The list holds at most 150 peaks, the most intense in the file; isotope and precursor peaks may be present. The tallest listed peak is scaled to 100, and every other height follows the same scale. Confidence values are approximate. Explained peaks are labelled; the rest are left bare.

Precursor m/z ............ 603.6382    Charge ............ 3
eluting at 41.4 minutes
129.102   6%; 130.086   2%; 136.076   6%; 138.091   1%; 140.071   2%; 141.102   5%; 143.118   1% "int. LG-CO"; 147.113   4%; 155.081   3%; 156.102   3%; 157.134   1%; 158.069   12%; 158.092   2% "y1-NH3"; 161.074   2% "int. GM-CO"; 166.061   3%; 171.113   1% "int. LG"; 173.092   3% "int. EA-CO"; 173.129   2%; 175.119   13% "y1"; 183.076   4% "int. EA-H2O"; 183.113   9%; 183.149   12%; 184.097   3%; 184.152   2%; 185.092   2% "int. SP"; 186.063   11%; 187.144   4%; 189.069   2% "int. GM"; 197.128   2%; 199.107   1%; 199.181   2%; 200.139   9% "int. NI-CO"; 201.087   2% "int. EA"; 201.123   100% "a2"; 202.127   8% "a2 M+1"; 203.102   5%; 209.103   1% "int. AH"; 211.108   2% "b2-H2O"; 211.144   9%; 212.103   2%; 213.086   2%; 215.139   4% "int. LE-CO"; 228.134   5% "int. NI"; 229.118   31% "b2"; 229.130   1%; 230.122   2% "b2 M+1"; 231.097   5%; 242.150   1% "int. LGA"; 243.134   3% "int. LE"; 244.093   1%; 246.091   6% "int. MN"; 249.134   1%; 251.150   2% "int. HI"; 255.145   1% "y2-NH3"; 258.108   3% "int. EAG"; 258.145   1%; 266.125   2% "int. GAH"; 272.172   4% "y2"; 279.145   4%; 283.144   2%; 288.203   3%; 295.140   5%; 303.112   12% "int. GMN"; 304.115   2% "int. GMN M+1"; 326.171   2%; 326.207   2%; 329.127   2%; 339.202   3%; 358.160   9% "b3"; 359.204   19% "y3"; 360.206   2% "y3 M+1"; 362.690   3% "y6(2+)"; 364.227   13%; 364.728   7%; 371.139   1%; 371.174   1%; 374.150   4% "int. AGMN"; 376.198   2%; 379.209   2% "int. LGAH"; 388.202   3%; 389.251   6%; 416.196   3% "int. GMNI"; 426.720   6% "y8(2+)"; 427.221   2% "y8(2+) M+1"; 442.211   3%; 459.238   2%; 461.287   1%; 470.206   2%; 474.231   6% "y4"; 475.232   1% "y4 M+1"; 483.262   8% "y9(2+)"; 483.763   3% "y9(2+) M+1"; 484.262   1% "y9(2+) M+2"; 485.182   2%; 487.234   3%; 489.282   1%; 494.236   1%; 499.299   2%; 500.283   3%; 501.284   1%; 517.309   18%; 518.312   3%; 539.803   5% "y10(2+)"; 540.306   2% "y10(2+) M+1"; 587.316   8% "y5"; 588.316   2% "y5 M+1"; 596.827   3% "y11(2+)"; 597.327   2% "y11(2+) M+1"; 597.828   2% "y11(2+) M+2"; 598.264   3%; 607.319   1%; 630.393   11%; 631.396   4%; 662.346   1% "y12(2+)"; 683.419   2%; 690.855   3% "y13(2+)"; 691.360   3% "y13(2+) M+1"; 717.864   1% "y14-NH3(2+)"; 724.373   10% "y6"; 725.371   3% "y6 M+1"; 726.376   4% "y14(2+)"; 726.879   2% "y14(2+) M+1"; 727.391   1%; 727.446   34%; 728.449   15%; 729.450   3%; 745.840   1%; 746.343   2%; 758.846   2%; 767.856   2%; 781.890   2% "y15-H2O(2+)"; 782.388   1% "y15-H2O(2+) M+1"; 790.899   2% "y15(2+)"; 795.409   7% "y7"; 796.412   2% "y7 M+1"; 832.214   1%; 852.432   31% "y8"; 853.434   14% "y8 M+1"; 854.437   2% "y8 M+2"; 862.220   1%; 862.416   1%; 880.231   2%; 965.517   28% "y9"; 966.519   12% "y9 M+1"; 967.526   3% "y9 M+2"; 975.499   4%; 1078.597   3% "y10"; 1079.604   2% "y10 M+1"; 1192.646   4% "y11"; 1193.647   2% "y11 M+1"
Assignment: DLEAGMNILGAHIDSPR - very high, 99%
Modifications: none
Precursor error: +2.3 ppm
Intensity explained: 60%
Measured neutral mass: 1807.893 Da
Order not shown by the fragments: D1-L2

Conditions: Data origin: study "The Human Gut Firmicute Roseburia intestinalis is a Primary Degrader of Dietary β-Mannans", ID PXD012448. The biological source of the sample is Roseburia intestinalis L1-82. Recorded for this sample: strain: L1-82; genome: PRJNA30005; medium: YCFA with 0.5% acetylated galactoglucomannan; time: mid-exponential phase. Peptides were produced with trypsin as the protease. The spectra come from Q Exactive, and fragmentation was by HCD.